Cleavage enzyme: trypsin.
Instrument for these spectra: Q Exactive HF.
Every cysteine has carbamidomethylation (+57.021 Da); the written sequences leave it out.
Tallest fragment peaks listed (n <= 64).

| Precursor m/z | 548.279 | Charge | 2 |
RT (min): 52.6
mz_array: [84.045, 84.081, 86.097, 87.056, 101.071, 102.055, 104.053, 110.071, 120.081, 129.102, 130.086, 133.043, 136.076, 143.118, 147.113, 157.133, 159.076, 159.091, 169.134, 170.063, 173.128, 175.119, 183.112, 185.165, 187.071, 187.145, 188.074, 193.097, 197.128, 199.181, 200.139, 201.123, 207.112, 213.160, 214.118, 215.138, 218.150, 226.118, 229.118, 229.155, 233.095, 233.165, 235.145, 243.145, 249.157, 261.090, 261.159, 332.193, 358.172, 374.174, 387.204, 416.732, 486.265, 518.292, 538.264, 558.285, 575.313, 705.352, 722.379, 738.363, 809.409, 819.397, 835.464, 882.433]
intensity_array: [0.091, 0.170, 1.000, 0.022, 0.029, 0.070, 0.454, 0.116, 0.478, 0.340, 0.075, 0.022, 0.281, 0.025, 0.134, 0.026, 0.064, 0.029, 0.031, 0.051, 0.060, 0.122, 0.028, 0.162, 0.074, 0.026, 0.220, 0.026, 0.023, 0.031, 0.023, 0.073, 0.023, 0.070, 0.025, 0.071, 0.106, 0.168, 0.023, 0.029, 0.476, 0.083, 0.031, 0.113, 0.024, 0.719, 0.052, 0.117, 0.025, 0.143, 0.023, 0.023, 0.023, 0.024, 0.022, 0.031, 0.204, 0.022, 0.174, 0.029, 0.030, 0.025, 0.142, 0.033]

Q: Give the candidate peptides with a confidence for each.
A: MELFGSVNKA (99%)

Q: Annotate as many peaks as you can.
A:
- immonium L/I, 86.10
- b_2, 261.09
- immonium F, 120.08
- a_2, 233.10
- immonium M, 104.05
- y_6, 575.31
- y_7, 722.38
- immonium K-NH3, 84.08
- b_3, 374.17
- y_8, 835.46
- y_3, 332.19
- internal NK, 243.15
- y_2, 218.15
- immonium E-H2O, 84.05
- internal LF-CO, 233.17
- y_2-NH3, 201.12
- immonium E, 102.06
- internal LF, 261.16
- y_6-NH3, 558.29
- internal VN, 214.12
- internal GSVN, 358.17
- y_5, 518.29
- y_2-H2O, 200.14
- immonium N, 87.06
- y_7-NH3, 705.35

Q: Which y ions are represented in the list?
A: y2, y3, y5, y6, y7 and y8.